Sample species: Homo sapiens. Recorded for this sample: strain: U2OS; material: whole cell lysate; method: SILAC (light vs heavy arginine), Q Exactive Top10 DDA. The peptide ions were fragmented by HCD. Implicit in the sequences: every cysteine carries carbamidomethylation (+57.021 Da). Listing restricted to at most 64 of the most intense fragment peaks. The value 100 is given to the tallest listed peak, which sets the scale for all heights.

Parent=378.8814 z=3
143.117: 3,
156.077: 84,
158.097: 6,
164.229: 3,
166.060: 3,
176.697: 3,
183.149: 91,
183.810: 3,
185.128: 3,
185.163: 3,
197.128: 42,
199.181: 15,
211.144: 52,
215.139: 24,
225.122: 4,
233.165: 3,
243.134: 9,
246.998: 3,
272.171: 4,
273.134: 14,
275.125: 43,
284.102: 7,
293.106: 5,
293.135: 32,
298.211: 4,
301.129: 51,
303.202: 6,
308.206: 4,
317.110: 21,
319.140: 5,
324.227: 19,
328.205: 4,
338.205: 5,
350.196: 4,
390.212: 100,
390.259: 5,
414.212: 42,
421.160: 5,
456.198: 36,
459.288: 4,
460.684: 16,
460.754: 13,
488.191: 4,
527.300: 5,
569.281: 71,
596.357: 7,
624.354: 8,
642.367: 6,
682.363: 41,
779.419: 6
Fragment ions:
156.077 y1 +H
293.135 y2 +H
456.198 y3 +Y
569.281 y4 +I
682.363 y5 +L
779.419 y6 +P
390.212 y6++
243.134 b2 +EL
275.125 y2-H2O
225.122 b2-H2O
338.205 b3-H2O
215.139 a2
183.149 int(LP-CO)
211.144 int(LP)
273.134 int(YH-CO)
301.129 int(YH)
324.227 int(LLP)
414.212 int(IYH)
527.300 int(LIYH)
624.354 int(PLIYH)
Proposed peptides:
- ELLPLIYHH (secure)
PTMs: none | Theoretical neutral mass: 1133.6233 Da | Error: -0.8 ppm | Share of listed intensity explained: 78% | Protein match: Treacle protein (TCOF1, Q13428) | Organism: Homo sapiens | Precursor neutral mass: 1133.622 Da | Residues whose order the peaks leave open: E1-L2